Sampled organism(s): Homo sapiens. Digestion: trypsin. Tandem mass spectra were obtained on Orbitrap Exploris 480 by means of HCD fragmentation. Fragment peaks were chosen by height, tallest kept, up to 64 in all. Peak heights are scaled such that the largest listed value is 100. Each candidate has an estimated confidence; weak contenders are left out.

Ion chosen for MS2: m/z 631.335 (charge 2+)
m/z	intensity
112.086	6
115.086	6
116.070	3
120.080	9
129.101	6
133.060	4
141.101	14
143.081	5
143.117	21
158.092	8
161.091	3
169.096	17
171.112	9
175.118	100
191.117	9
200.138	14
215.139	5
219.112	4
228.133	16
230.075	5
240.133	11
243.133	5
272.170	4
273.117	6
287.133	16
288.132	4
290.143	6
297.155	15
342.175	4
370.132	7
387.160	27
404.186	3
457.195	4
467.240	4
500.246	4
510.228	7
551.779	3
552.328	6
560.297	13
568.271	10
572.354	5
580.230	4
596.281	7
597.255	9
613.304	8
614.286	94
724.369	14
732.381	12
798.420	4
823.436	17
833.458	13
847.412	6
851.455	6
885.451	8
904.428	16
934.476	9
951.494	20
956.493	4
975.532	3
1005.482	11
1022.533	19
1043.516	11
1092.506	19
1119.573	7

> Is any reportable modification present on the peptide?
No reportable modification.

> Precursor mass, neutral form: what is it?
First m/z − 1.00728, then × 2: 1260.655 Da.

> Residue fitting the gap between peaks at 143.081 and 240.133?
The gap amounts to 97.052; the matching residue is proline (P) at residue mass 97.053.

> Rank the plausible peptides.
AAPAQVRPPSPGN, 0.99

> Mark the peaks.
  112.086 Imm-R-NH3
  115.086 a2
  133.060 y1
  143.081 b2
  240.133 b3
  287.133 y3
  297.155 int. PAQ
  551.779 y11-NH3++
  560.297 y11++
  568.271 y6
  724.369 y7
  823.436 y8
  934.476 y9-NH3
  951.494 y9
  975.532 b10
  1022.533 y10
  1119.573 y11